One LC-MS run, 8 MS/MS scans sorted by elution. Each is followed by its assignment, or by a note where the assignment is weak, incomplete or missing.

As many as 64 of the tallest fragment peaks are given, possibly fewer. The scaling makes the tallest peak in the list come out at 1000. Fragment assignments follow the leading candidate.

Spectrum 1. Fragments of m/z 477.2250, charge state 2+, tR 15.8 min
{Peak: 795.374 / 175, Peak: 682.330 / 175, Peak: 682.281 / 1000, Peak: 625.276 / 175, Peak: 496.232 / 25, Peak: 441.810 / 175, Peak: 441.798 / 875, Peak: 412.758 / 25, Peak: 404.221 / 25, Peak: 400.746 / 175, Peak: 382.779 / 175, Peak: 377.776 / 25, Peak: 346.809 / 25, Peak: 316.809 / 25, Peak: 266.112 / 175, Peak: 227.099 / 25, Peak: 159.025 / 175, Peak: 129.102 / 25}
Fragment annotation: {"y4": 496.232, "y5": 625.276, "y6": 682.281, "y7": 795.374}
Assignment: SAIGEGM[Dioxidation]TR
Reliability: 85%
Alternative assignments: n/a
Molecular formula: C36H64N12O16S
Calculated mass: 952.4284 Da
Bonds covered: 4 of 8
Residues whose order the peaks leave open: S1-A2, G6-R9

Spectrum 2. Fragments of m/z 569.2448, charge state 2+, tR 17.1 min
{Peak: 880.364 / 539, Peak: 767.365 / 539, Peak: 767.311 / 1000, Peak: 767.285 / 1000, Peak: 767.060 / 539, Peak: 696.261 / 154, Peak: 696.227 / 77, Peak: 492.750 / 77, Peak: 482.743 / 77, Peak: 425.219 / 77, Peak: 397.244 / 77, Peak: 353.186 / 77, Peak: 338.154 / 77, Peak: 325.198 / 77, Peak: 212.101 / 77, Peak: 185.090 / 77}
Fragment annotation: {"y2": 338.154, "y5": 696.261, "y6": 767.311, "y7": 880.364, "b4-H2O": 353.186}
Assignment: EGALADENM[Dioxidation]R
Reliability: 40%
Alternative assignments: n/a

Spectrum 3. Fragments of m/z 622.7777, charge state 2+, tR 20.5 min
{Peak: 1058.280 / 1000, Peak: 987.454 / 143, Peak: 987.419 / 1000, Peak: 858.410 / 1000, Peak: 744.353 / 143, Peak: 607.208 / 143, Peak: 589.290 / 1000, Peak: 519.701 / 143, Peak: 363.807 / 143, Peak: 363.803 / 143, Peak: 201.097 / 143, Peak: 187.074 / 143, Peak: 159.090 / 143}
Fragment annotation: {"y6": 744.353, "y7": 858.410, "y8": 987.454, "b2": 187.074}
Assignment: DAAENTM[Dioxidation]VAYK
Reliability: 35%
Alternative assignments: n/a

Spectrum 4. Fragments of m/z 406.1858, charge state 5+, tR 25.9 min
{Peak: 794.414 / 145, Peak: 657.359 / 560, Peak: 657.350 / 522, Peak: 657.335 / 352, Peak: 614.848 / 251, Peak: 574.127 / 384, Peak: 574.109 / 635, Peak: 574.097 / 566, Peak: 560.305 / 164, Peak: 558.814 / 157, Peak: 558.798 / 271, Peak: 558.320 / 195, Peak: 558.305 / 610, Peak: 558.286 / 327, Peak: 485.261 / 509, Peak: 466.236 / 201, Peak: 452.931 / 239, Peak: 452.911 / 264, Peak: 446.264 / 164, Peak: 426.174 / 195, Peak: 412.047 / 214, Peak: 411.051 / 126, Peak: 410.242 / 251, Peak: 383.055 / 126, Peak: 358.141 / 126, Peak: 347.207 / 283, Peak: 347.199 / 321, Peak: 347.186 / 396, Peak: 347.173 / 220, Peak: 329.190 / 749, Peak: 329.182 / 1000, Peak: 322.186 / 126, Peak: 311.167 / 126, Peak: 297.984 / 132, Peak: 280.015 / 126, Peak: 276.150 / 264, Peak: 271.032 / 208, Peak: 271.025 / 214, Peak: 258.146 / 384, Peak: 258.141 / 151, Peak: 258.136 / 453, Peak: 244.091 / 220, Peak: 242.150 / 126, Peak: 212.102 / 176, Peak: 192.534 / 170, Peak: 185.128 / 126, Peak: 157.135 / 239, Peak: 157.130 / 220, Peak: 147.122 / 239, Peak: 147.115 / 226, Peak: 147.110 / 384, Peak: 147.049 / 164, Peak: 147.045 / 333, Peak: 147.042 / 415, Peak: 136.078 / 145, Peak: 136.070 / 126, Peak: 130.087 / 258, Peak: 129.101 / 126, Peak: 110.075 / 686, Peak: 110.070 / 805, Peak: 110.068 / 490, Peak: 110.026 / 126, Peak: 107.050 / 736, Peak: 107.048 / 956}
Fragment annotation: {"y1": 147.115, "y2": 276.150, "y3": 347.186, "y4": 446.264, "y5": 560.305, "y6": 657.359, "y6++": 329.182, "y7": 794.414, "y8++": 466.236, "y8+++": 311.167, "y10++": 558.305, "y11++": 614.848, "y11+++": 410.242, "y13+++": 452.911, "y14+++": 485.261, "b3": 411.051, "b4": 574.109, "y1-H2O": 129.101, "y1-NH3": 130.087, "y2-H2O": 258.146, "a3": 383.055, "int. GAI": 242.150, "int. AIH": 322.186, "Imm-H": 110.070, "Imm-Y": 136.078, "y10++ isotope": 558.798, "y10++ isotope": 558.814}
Assignment: DQNYPGAIAIHHPNVAEK, carrying an iron(III) ion in place of three protons (+52.911 Da) at an undetermined site
Reliability: 90%
Alternative assignments: n/a

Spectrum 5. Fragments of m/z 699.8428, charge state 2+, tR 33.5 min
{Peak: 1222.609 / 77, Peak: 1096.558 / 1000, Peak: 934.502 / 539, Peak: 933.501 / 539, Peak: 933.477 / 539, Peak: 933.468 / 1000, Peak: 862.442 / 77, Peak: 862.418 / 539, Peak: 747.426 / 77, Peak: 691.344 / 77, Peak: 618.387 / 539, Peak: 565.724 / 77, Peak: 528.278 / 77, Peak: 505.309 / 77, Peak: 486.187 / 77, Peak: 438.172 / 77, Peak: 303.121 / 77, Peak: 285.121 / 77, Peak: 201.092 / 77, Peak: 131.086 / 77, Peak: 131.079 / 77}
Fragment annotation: {"y5": 505.309, "y6": 618.387, "y7": 747.426, "y8": 862.442, "y9": 933.477, "y10": 1096.558, "b4": 303.121, "y12-H2O": 1222.609, "b4-H2O": 285.121, "a2": 131.079, "precursor-NH3++": 691.344}
Assignment: SAGSYADELVSTAK
Reliability: 90%
Alternative assignments: n/a
Molecular formula: C59H95N15O24
Calculated mass: 1397.6674 Da
Bonds covered: 6 of 13
Residues whose order the peaks leave open: S1-S4, V10-K14

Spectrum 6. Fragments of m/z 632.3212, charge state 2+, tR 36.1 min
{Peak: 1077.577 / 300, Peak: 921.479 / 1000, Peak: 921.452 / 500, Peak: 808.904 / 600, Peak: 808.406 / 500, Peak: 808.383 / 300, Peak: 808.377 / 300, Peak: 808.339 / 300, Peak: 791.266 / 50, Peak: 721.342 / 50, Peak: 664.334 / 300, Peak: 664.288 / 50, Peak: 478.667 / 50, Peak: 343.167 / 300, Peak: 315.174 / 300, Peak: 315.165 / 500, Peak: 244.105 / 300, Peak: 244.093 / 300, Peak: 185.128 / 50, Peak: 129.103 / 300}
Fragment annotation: {"y5": 664.334, "y6": 721.342, "y7": 808.406, "y8": 921.479, "y10": 1077.577, "b3": 244.093, "b4": 343.167, "a4": 315.165}
Assignment: DAGVISGLNVM[Dioxidation]R
Reliability: 85%
Alternative assignments: n/a
Molecular formula: C51H90N16O19S
Calculated mass: 1262.6289 Da
Bonds covered: 6 of 11
Residues whose order the peaks leave open: D1-A2, L8-R12

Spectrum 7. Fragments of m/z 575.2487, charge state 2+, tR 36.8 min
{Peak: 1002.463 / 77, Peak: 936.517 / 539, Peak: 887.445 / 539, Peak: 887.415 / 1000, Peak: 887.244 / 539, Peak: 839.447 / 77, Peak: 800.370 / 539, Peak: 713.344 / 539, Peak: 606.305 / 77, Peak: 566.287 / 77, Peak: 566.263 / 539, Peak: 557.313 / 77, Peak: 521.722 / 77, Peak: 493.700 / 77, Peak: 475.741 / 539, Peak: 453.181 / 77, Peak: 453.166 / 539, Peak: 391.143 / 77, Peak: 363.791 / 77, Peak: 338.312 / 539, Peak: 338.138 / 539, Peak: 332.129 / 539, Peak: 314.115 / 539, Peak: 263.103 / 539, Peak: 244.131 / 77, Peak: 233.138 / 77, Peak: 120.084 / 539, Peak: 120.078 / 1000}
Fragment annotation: {"y2": 338.138, "y3": 453.181, "y4": 566.263, "y5": 713.344, "y6": 800.370, "y7": 887.415, "y8": 1002.463, "b2": 263.103, "b3-H2O": 332.129, "Imm-F": 120.078}
Assignment: FDSSFIDM[Dioxidation]R
Reliability: 90%
Alternative assignments: n/a
Molecular formula: C49H72N12O18S
Calculated mass: 1148.4808 Da
Bonds covered: 7 of 8
Residues whose order the peaks leave open: M8-R9

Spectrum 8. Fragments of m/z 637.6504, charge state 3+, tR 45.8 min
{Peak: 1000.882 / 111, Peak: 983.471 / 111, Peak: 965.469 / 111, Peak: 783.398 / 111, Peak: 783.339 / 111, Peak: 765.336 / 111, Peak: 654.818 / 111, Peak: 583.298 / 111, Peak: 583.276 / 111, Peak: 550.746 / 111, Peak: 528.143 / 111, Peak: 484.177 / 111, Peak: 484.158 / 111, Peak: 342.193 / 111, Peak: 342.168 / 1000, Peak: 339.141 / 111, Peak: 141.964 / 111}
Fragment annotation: {"y5": 583.276, "y7": 783.339, "y9": 983.471, "b3": 342.168, "y7-H2O": 765.336, "y9-H2O": 965.469}
Assignment: VNQIGSVTESIEAVSM[Dioxidation]SK
Reliability: 35%
Alternative assignments: n/a

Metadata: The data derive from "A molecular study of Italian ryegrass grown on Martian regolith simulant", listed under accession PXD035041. Source organism: Lolium multiflorum. Tissues lysed with the PreOmics iST kit and BeatBox homogenizer (high intensity for roots), Bradford quantification, 50 µg protein digested; nanoLC (Eksigent NanoLC-425) coupled to TripleTOF 6600+. Experimental condition: material: root. The peptides result from digestion with trypsin. Data were collected on TripleTOF 6600.